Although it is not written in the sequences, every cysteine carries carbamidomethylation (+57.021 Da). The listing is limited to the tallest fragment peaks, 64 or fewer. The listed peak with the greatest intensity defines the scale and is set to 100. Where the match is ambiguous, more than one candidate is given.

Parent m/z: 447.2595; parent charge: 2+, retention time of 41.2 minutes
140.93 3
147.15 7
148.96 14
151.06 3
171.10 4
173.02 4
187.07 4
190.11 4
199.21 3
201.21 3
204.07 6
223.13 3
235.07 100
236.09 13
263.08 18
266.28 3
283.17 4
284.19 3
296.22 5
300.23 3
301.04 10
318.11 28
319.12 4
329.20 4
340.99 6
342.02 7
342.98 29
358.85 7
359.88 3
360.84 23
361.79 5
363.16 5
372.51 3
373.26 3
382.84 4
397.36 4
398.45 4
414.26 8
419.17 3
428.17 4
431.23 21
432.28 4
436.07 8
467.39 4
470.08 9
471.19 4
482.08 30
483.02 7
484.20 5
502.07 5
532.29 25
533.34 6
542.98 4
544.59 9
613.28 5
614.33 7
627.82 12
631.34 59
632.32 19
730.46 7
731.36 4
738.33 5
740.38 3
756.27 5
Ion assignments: 147.15 y1+ +K, 204.07 y2+ +G, 318.11 y3+ +N, 431.23 y4+ +I, 532.29 y5+ +T, 631.34 y6+ +V, 730.46 y7+ +V, 263.08 b2+ +YV, 187.07 y2-NH3+, 301.04 y3-NH3+, 614.33 y6-NH3+, 235.07 a2+, 432.28 y4+ isotope, 533.34 y5+ isotope, 632.32 y6+ isotope, 731.36 y7+ isotope
Candidate: YVVTINGK
P(correct): 99%
Competing matches: none found
Mass error: +2.9 ppm
Backbone bonds with an ion: 7 of 7
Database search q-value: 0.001
Order not fixed by the main ion series: none

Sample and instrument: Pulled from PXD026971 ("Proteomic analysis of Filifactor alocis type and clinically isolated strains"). The sample originates from Filifactor alocis. Experimental condition: material: cells; medium: fastidious anaerobe agar; time: 3 days; extract: tryptic digest (PreOmics iST). Protease used: trypsin. Instrument = Orbitrap Fusion; fragmentation = HCD. Expect fragment mass errors of up to 0.5 m/z.